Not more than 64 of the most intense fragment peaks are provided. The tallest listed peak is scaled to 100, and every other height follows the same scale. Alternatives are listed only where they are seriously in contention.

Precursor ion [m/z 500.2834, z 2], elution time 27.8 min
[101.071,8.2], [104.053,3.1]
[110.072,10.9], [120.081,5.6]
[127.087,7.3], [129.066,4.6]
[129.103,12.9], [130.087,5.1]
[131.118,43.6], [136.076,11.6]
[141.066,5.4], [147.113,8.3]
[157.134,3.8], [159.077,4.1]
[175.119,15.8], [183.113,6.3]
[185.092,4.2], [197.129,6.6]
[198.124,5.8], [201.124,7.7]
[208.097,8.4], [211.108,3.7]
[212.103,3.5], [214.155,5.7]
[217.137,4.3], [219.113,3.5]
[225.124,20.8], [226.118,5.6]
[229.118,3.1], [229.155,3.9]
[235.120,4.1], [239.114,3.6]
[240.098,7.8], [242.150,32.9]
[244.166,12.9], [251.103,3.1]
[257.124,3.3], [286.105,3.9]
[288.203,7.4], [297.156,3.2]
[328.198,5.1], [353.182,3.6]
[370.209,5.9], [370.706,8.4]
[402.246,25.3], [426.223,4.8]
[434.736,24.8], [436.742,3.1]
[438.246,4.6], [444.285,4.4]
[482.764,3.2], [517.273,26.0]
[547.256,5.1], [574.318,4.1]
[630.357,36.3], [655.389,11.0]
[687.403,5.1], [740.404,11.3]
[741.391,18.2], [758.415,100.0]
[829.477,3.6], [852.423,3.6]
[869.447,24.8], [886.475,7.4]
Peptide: LQQLDNLR
Reliability: near certain
Alternatives: nothing close
Modifications: none
Elemental formula: C42H74N14O14
Precursor mass error: +1.4 ppm
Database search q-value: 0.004
Protein match: Alpha-actinin-1-like (LOC116297027, A0A6P8HXB0)
Position in protein: 499-506
Neutral mass: 998.552 Da
Termini: one end was not made by the enzyme
Peak labels: 101.071 -> imm. Q; 175.119 -> y1; 201.124 -> LD-CO internal; 214.155 -> a2; 225.124 -> b2-NH3; 229.118 -> LD internal; 242.150 -> b2; 257.124 -> QQ internal; 288.203 -> y2; 353.182 -> b3-NH3; 370.209 -> b3; 370.706 -> y6-H2O 2+; 402.246 -> y3; 434.736 -> y7-H2O 2+; 517.273 -> y4; 630.357 -> y5; 740.404 -> y6-H2O; 741.391 -> y6-NH3; 758.415 -> y6; 869.447 -> y7-NH3; 886.475 -> y7

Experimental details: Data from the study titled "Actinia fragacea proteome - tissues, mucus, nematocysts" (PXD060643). organism=Actinia fragacea. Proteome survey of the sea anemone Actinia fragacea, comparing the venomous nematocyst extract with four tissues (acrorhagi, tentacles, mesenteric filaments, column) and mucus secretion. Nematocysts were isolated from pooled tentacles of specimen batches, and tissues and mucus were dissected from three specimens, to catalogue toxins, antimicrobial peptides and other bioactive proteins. Recorded for this sample: extract: SDT buffer protein extract, trypsin digest. Enzyme: trypsin. These are HCD spectra acquired on Q Exactive HF.